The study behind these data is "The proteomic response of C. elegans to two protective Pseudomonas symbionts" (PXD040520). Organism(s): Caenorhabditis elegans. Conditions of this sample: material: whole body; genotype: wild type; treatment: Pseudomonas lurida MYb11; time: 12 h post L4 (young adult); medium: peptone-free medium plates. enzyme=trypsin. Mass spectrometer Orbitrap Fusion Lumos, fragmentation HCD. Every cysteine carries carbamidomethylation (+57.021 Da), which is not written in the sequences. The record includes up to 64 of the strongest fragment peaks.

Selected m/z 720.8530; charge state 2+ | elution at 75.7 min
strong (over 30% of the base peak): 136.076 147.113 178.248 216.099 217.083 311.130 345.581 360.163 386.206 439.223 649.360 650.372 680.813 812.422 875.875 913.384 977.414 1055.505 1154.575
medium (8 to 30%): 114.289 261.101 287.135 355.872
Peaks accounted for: 147.11 y1 +K, 439.22 y3 +YE, 649.36 y5 +PI, 812.42 y6 +Y, 1055.51 y8 +DQ, 1154.58 y9 +V, 287.14 b3 +ASQ, 386.21 b4 +V, 216.10 SQ internal, 136.08 immonium Y
Peptide matches:
1. ASQVDQYPIYEK (prob. 0.99)
Modified residues: none; Calculated monoisotopic mass: 1439.6933 Da; Precursor error: -1.3 ppm; Intensity explained: 53%; Bond coverage: 6 of 11; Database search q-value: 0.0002; Protein match: Putative acid phosphatase 11 (pho-11, Q09451); Position in protein: 39-50; Neutral mass: 1439.691 Da